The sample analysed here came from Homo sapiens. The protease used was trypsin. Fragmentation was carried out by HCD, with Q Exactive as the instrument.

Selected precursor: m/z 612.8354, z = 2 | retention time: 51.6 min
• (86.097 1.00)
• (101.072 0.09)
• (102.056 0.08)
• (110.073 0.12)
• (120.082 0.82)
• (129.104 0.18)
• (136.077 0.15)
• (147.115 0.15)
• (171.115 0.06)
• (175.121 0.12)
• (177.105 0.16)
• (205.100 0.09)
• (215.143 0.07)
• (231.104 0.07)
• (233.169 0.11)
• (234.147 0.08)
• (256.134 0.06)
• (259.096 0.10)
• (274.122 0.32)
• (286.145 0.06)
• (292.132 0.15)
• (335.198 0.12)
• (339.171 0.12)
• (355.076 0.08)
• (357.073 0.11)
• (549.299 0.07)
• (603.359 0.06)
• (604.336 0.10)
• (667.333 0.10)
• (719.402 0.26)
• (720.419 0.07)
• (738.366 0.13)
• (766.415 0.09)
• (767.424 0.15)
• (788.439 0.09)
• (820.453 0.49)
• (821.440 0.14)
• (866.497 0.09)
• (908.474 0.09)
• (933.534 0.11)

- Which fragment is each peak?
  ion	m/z
immonium L/I	86.097
immonium F	120.082
y1-18	129.104
y1	147.115
int. GI	171.115
int. IT	215.143
y2	234.147
b3-18	274.122
int. GID	286.145
b3	292.132
y3	335.198
y5	549.299
y7	719.402
y8	820.453
y9	933.534

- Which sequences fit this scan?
  GSFITGIDVTSK [high, 99%]

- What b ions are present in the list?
  b3.

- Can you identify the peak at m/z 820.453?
  What appears at m/z 820.453 is y8, namely the last 8 residues (TGIDVTSK), charge 1+.

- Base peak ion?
  The ion immonium L/I gives the peak at m/z 86.097; it corresponds to the immonium ion of leucine or isoleucine.

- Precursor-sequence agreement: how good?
  Expected m/z 612.8272; deviation +13.4 ppm.